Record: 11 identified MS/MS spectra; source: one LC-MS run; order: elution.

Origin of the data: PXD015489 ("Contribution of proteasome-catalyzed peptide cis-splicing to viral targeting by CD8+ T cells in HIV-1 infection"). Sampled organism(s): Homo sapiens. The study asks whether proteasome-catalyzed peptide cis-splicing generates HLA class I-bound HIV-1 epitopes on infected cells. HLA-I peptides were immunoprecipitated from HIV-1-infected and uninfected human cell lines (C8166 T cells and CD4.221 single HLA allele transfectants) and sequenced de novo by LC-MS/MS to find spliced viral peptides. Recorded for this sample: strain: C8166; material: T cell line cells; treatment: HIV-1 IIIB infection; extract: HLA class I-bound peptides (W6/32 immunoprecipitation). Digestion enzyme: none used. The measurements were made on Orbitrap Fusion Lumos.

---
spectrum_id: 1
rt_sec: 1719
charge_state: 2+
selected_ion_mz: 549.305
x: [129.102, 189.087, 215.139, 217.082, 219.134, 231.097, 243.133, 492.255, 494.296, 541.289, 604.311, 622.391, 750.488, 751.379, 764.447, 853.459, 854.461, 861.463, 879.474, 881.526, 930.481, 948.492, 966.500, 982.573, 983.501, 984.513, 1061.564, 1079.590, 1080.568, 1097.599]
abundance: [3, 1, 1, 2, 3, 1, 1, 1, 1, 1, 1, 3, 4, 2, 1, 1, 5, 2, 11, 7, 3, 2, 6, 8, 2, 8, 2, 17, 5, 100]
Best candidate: DTMKKFKSL
Assignment confidence: 0.99
Mods: none | Theoretical neutral mass: 1096.5951 Da | Explained intensity: 74% | Cleavages seen: 8 of 8 | Precursor neutral mass: 1096.595 Da | Residues whose order the peaks leave open: none
Matched peaks: 189.087 is a_2; 217.082 is b_2; 219.134 is y_2; 494.296 is y_4; 604.311 is b_5; 622.391 is y_5; 750.488 is y_6; 751.379 is b_6; 861.463 is b_7-H2O; 879.474 is b_7; 881.526 is y_7; 948.492 is b_8-H2O; 966.500 is b_8; 982.573 is y_8; 1097.599 is precursor

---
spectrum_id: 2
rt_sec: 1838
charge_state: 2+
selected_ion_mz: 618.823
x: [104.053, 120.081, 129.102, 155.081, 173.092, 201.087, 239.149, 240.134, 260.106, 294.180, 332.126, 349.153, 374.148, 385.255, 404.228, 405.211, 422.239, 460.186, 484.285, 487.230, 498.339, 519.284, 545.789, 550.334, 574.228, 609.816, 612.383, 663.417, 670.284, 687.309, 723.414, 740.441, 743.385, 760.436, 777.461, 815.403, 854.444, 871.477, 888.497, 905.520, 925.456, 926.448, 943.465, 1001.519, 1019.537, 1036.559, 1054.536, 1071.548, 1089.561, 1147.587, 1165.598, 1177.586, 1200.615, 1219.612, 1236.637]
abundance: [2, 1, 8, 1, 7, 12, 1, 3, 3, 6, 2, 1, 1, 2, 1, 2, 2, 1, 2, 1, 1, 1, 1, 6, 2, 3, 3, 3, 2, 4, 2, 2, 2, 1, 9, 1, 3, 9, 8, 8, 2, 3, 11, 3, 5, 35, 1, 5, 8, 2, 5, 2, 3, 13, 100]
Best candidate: AEMQNLKQKF
Assignment confidence: 0.99
Mods: none | Theoretical neutral mass: 1235.6332 Da | Explained intensity: 78% | Cleavages seen: 8 of 9 | Precursor neutral mass: 1235.631 Da | Residues whose order the peaks leave open: K9-F10
Matched peaks: 104.053 is imm M; 120.081 is imm F; 173.092 is a_2; 201.087 is b_2; 260.106 is MQ internal; 294.180 is y_2; 332.126 is b_3; 374.148 is MQN internal; 385.255 is KQK internal; 404.228 is y_3-H2O; 405.211 is y_3-NH3; 422.239 is y_3; 460.186 is b_4; 484.285 is QNLK internal; 487.230 is MQNL internal; 498.339 is LKQK internal; 550.334 is y_4; 574.228 is b_5; 609.816 is precursor-H2O^2; 663.417 is y_5; 670.284 is b_6-NH3; 687.309 is b_6; 760.436 is y_6-NH3; 777.461 is y_6; 815.403 is b_7; 888.497 is y_7-NH3; 905.520 is y_7; 925.456 is b_8-H2O; 943.465 is b_8; 1019.537 is y_8-NH3; 1036.559 is y_8; 1054.536 is b_9-NH3; 1147.587 is y_9-H2O; 1165.598 is y_9; 1236.637 is precursor

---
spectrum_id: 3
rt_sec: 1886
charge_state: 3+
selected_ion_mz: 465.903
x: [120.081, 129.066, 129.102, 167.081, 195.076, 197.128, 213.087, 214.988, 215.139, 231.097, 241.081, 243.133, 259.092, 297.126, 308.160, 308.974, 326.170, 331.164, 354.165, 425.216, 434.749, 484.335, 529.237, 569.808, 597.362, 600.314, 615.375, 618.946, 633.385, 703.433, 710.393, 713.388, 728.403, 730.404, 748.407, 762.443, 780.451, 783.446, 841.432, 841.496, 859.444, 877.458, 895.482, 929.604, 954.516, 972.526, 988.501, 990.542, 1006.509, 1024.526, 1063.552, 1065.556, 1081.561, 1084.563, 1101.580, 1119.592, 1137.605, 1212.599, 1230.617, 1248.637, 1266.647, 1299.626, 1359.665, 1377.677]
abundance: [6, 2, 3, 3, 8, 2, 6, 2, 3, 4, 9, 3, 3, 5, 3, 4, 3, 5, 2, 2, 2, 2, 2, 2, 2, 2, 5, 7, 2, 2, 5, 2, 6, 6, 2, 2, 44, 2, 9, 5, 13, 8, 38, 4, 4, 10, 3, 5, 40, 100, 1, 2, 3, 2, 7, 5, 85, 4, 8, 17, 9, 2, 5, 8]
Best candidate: EEIEDARKKMF
Assignment confidence: 0.99
Mods: none | Theoretical neutral mass: 1394.6864 Da | Explained intensity: 70% | Cleavages seen: 8 of 10 | Precursor neutral mass: 1394.687 Da | Residues whose order the peaks leave open: A6-K8
Matched peaks: 120.081 is imm F; 215.139 is EI-CO internal; 231.097 is a_2; 241.081 is b_2-H2O; 243.133 is EI internal; 259.092 is b_2; 297.126 is y_2; 354.165 is b_3-H2O; 425.216 is y_3; 484.335 is ARKK internal; 780.451 is y_6; 877.458 is y_7-H2O; 895.482 is y_7; 1006.509 is y_8-H2O; 1024.526 is y_8; 1081.561 is b_9-H2O; 1119.592 is y_9-H2O; 1137.605 is y_9; 1212.599 is b_10-H2O; 1230.617 is b_10; 1248.637 is y_10-H2O; 1266.647 is y_10

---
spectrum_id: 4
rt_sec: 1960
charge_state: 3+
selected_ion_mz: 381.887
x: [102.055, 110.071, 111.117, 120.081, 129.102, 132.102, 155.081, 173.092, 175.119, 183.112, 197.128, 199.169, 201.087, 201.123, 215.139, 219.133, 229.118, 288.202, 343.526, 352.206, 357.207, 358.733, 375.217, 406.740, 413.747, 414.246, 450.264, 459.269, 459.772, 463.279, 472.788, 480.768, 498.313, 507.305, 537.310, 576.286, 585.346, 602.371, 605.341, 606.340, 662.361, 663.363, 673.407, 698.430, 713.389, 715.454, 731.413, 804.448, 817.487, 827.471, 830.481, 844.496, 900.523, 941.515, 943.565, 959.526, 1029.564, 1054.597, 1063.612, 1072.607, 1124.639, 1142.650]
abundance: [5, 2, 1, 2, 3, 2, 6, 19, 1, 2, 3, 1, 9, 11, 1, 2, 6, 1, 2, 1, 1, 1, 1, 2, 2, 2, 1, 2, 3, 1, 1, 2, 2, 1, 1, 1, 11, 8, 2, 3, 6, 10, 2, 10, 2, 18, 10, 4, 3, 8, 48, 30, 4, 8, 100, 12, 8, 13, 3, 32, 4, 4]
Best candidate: AEVELSARRL
Assignment confidence: 0.99
Mods: none | Theoretical neutral mass: 1142.6408 Da | Explained intensity: 62% | Cleavages seen: 7 of 9 | Precursor neutral mass: 1142.639 Da | Residues whose order the peaks leave open: S6-R8
Matched peaks: 102.055 is imm E; 132.102 is y_1; 173.092 is a_2; 183.112 is LS-H2O internal; 201.087 is b_2; 201.123 is LS internal; 229.118 is EV internal; 288.202 is y_2; 413.747 is y_7-H2O^2; 463.279 is y_8-H2O^2; 498.313 is y_4-NH3; 585.346 is y_5-NH3; 602.371 is y_5; 698.430 is y_6-NH3; 715.454 is y_6; 827.471 is y_7-NH3; 844.496 is y_7; 943.565 is y_8; 1054.597 is y_9-H2O; 1072.607 is y_9

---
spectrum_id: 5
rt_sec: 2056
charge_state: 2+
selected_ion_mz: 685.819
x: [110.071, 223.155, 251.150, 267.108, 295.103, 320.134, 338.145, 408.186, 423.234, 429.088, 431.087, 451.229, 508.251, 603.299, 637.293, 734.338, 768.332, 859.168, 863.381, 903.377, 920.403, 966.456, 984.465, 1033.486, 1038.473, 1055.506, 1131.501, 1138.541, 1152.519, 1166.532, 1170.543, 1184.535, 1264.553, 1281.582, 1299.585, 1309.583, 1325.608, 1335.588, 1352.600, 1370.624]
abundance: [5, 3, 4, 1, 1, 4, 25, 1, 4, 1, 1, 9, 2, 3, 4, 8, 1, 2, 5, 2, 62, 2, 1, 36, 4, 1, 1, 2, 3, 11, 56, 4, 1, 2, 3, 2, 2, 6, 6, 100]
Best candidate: AEHLGEMNRQW
Assignment confidence: 0.99
Mods: none | Theoretical neutral mass: 1369.6197 Da | Explained intensity: 91% | Cleavages seen: 9 of 10 | Precursor neutral mass: 1369.623 Da | Residues whose order the peaks leave open: N8-R9
Matched peaks: 110.071 is imm H; 223.155 is HL-CO internal; 251.150 is HL internal; 267.108 is EH internal; 320.134 is b_3-H2O; 338.145 is b_3; 423.234 is a_4; 451.229 is b_4; 508.251 is b_5; 603.299 is y_4; 637.293 is b_6; 734.338 is y_5; 768.332 is b_7; 863.381 is y_6; 903.377 is y_7-NH3; 920.403 is y_7; 1033.486 is y_8; 1038.473 is b_9; 1138.541 is a_10; 1166.532 is b_10; 1170.543 is y_9; 1281.582 is y_10-H2O; 1299.585 is y_10; 1370.624 is precursor

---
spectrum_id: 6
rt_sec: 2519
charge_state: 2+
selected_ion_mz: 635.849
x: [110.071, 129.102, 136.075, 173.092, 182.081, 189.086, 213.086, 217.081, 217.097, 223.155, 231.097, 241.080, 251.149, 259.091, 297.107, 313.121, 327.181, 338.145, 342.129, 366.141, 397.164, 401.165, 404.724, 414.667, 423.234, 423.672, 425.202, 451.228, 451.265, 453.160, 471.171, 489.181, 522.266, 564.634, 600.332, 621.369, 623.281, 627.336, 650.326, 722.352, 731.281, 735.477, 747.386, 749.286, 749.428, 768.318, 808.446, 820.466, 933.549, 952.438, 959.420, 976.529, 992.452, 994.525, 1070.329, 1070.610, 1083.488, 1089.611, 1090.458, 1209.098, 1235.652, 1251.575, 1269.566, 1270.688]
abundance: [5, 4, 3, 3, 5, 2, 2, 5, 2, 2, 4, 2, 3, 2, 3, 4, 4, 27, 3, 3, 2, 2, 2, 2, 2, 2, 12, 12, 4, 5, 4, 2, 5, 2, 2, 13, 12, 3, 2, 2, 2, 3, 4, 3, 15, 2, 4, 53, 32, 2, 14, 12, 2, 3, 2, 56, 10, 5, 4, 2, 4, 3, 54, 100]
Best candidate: AEHIAQGLRLY
Assignment confidence: 0.99
Mods: none | Theoretical neutral mass: 1269.6830 Da | Explained intensity: 64% | Cleavages seen: 9 of 10 | Precursor neutral mass: 1269.683 Da | Residues whose order the peaks leave open: G7-L8
Matched peaks: 110.071 is imm H; 136.075 is imm Y; 173.092 is a_2; 182.081 is y_1; 223.155 is HI-CO internal; 251.149 is HI internal; 338.145 is b_3; 423.234 is a_4; 451.228 is b_4; 451.265 is y_3; 522.266 is b_5; 600.332 is y_10^2; 621.369 is y_5; 627.336 is precursor-NH3^2; 650.326 is b_6; 749.428 is y_6; 820.466 is y_7; 933.549 is y_8; 976.529 is b_9; 1070.610 is y_9; 1089.611 is b_10; 1270.688 is precursor

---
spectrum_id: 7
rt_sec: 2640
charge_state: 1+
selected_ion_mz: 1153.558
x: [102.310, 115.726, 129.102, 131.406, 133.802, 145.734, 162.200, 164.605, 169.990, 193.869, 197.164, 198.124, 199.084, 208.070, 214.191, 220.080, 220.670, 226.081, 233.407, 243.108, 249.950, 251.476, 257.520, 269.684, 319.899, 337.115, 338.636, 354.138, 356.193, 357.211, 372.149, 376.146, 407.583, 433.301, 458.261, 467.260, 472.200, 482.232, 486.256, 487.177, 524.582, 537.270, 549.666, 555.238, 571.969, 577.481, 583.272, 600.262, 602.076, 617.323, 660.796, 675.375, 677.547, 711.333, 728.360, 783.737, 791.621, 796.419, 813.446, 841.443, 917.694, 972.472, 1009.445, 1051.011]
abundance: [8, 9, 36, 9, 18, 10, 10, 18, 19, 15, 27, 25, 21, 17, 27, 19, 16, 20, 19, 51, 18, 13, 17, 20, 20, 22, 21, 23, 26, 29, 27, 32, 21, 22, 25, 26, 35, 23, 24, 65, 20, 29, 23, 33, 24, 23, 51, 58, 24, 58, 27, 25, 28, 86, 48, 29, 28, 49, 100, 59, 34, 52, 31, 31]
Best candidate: KIDENQLMY
Assignment confidence: 0.98
Mods: none | Theoretical neutral mass: 1152.5485 Da | Explained intensity: 35% | Cleavages seen: 5 of 8 | Precursor neutral mass: 1152.551 Da | Residues whose order the peaks leave open: K1-D3, N5-Q6
Matched peaks: 214.191 is a_2; 356.193 is NQL internal; 357.211 is b_3; 372.149 is ENQ internal; 458.261 is a_4; 472.200 is IDEN internal; 486.256 is b_4; 487.177 is DENQ internal; 583.272 is b_5-NH3; 711.333 is b_6-NH3; 728.360 is b_6; 813.446 is a_7; 841.443 is b_7; 972.472 is b_8

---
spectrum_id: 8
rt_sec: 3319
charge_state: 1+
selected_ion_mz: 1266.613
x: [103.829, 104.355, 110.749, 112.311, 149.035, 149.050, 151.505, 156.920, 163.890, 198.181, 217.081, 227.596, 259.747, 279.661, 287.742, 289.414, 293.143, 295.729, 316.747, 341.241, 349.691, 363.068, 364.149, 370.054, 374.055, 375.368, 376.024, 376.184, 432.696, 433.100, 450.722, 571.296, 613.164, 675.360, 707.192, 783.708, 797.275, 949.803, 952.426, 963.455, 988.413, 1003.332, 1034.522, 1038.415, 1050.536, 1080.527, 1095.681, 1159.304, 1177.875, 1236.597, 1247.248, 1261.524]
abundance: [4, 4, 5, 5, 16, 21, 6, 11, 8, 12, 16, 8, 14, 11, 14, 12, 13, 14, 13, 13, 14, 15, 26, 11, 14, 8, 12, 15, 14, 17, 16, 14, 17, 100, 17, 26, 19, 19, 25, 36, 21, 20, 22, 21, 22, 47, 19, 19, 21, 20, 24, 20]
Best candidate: SEFIDSQRVW
Assignment confidence: 0.90
Mods: none | Theoretical neutral mass: 1265.6041 Da | Explained intensity: 23% | Cleavages seen: 4 of 9 | Precursor neutral mass: 1265.606 Da | Residues whose order the peaks leave open: S1-E2, I4-D5, S6-R8, V9-W10
Matched peaks: 217.081 is b_2; 364.149 is b_3; 376.184 is FID internal; 675.360 is y_5; 963.455 is b_8; 1050.536 is y_8

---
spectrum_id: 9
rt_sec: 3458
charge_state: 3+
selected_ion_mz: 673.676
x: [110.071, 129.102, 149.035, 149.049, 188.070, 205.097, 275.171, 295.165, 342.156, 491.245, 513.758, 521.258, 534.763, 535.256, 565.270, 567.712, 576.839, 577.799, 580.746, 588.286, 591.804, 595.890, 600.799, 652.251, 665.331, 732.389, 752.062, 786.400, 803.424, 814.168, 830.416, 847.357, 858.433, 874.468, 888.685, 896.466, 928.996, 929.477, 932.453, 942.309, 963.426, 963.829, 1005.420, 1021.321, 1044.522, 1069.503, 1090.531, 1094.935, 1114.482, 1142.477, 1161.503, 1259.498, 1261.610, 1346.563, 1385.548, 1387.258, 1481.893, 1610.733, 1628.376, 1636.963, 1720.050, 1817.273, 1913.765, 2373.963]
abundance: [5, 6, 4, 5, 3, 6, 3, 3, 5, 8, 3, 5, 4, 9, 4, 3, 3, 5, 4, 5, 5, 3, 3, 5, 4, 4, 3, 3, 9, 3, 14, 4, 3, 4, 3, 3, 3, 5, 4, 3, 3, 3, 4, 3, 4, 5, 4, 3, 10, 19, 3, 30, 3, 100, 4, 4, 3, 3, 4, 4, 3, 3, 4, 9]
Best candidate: DLRSWTAVDTAAQISEQK
Assignment confidence: 0.90
Mods: none | Theoretical neutral mass: 2018.0069 Da | Explained intensity: 16% | Cleavages seen: 8 of 17 | Precursor neutral mass: 2018.006 Da | Residues whose order the peaks leave open: D1-A7, Q13-I14, S15-E16, Q17-K18
Matched peaks: 129.102 is y_1-H2O; 275.171 is y_2; 491.245 is y_4; 513.758 is b_9-H2O^2; 732.389 is y_6; 786.400 is y_7-NH3; 803.424 is y_7; 830.416 is b_7; 874.468 is y_8; 929.477 is b_8; 1044.522 is b_9; 1090.531 is y_10

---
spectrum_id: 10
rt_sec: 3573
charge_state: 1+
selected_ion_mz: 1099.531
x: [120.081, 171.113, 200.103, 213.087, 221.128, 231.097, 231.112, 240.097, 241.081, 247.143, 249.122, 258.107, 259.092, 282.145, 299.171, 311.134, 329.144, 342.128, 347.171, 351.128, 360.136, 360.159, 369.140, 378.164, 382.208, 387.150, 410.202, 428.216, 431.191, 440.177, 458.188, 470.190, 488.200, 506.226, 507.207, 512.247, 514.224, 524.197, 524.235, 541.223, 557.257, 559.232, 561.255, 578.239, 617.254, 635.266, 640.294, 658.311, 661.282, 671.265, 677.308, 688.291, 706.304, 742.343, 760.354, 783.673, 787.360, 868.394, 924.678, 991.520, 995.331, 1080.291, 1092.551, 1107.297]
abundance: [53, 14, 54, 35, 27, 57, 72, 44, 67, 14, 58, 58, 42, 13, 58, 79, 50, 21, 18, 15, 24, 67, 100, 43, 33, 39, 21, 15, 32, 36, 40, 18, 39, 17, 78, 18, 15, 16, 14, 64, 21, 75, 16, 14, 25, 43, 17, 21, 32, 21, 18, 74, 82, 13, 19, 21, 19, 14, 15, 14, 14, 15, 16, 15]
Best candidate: FTEEQAVLY
Assignment confidence: 0.98
Mods: none | Theoretical neutral mass: 1098.5233 Da | Explained intensity: 42% | Cleavages seen: 5 of 8 | Precursor neutral mass: 1098.524 Da | Residues whose order the peaks leave open: F1-T2, V7-Y9
Matched peaks: 120.081 is imm F; 221.128 is a_2; 249.122 is b_2; 299.171 is QAV internal; 311.134 is EQA-H2O internal; 329.144 is EQA internal; 369.140 is EEQ-H2O internal; 378.164 is b_3; 387.150 is EEQ internal; 428.216 is EQAV internal; 458.188 is EEQA internal; 488.200 is TEEQ internal; 507.207 is b_4; 617.254 is b_5-H2O; 635.266 is b_5; 688.291 is b_6-H2O; 706.304 is b_6; 787.360 is b_7-H2O

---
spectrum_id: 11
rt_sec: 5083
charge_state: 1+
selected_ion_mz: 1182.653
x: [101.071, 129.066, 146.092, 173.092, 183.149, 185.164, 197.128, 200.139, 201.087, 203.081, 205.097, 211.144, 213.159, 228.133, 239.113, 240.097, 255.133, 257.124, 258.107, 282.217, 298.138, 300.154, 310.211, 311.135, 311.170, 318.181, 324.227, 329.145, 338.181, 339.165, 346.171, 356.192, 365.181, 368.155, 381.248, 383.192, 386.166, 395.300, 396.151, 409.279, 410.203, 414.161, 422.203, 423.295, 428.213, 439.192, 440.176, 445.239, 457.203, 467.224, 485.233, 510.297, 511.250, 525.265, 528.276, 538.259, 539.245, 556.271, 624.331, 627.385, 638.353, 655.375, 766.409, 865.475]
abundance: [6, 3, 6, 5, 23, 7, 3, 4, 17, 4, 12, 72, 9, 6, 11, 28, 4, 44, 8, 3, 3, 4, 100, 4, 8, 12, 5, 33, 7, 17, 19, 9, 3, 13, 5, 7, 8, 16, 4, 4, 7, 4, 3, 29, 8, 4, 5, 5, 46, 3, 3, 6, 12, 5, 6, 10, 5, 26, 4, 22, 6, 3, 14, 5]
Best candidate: AEQQVPLVLW
Assignment confidence: 0.99
Mods: none | Theoretical neutral mass: 1181.6445 Da | Explained intensity: 49% | Cleavages seen: 7 of 9 | Precursor neutral mass: 1181.646 Da | Residues whose order the peaks leave open: A1-E2, P6-L7
Matched peaks: 101.071 is imm Q; 173.092 is a_2; 201.087 is b_2; 205.097 is y_1; 310.211 is VPL internal; 318.181 is y_2; 329.145 is b_3; 356.192 is QQV internal; 368.155 is EQQ-H2O internal; 386.166 is EQQ internal; 409.279 is VPLV internal; 423.295 is PLVL internal; 457.203 is b_4; 485.233 is EQQV internal; 528.276 is a_5; 538.259 is b_5-H2O; 539.245 is b_5-NH3; 556.271 is b_5; 627.385 is y_5; 766.409 is b_7; 865.475 is b_8